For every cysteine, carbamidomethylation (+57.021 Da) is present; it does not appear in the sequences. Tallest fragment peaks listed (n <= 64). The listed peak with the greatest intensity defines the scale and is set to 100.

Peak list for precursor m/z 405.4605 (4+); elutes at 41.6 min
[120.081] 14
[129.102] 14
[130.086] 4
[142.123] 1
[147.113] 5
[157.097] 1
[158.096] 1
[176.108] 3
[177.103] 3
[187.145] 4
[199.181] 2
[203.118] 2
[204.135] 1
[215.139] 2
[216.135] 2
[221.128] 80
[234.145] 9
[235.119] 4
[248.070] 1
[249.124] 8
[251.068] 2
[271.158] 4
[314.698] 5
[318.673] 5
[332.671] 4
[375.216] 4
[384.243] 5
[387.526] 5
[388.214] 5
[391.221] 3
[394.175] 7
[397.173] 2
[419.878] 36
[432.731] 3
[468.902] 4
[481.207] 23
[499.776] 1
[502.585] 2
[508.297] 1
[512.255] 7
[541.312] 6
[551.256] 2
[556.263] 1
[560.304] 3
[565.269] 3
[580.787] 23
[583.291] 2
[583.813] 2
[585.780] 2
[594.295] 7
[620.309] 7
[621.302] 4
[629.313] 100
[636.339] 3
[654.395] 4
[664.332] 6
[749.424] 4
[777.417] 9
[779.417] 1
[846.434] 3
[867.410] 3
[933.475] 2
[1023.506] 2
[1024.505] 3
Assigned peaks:
ion	m/z
imm. F	120.081
y1-H2O	129.102
y1-NH3	130.086
y1	147.113
a2	187.145
b2	215.139
y2-H2O	216.135
int. TF-CO	221.128
y2	234.145
int. PH	235.119
int. SC	248.070
int. TF	249.124
y9+++	387.526
int. PHR	391.221
y3	394.175
y10+++	419.878
y11+++	468.902
y4	481.207
y12+++	502.585
y8++	512.255
y9++	580.787
y5	594.295
y10-H2O++	620.309
y10++	629.313
int. PHRCL	664.332
int. PHRCLI	777.417
y7	867.410
y8	1023.506
Putative peptide: ITFPHRCLISCSK
Reliability: very strong, 99%
Runners-up: none in contention
Mods: only the fixed ones
Molecular formula: C70H115N21O19S2
Error: +0.6 ppm
Matched intensity: 79%
Backbone bonds with an ion: 11 of 12
Protein match: U3 small nucleolar RNA-associated protein 4 homolog (UTP4, Q969X6)
Residues whose order the peaks leave open: C7-L8

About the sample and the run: Derived from Homo sapiens. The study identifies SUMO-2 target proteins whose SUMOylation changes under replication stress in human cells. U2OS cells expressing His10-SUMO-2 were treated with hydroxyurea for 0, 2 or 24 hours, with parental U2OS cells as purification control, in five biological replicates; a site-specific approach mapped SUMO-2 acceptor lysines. The sample: strain: U2OS; treatment: hydroxyurea; time: 2 h; extract: His10-SUMO-2 conjugate purification (denaturing). Enzyme used for proteolysis: trypsin. Peptide fragmentation: HCD.